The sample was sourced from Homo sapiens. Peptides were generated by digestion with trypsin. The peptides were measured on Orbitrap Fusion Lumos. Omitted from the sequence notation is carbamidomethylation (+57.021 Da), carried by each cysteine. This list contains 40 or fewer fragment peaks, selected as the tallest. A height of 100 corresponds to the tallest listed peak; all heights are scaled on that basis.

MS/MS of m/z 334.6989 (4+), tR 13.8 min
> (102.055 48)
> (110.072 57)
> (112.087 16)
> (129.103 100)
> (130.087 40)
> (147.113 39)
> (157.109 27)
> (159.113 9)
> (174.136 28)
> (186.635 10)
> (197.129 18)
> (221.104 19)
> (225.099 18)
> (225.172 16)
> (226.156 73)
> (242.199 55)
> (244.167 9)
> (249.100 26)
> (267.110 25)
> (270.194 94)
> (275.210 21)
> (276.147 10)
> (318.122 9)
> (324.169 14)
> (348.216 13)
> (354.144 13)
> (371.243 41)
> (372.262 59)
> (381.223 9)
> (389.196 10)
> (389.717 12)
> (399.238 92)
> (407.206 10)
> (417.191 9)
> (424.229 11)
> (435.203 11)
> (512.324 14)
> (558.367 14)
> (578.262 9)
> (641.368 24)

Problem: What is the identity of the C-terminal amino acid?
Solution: Lysine [K].

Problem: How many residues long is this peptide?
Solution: 11 residues long.

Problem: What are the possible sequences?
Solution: RLEIEHSVPKK, probability 0.99

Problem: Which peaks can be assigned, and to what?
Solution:
mz,ion
102.06,immonium E
110.07,immonium H
112.09,immonium R-17
129.10,y1-18
130.09,y1-17
147.11,y1
186.64,y3(2+)
197.13,int VP
225.10,int HS
226.16,int PK
242.20,a2
249.10,int EH-18
267.11,int EH
270.19,b2
275.21,y2
324.17,int HSV
348.22,y6(2+)
354.14,int EHS
371.24,a3
372.26,y3
381.22,b3-18
389.72,b6(2+)
399.24,b3
424.23,b7-18(2+)
512.32,b4
558.37,y5
641.37,b5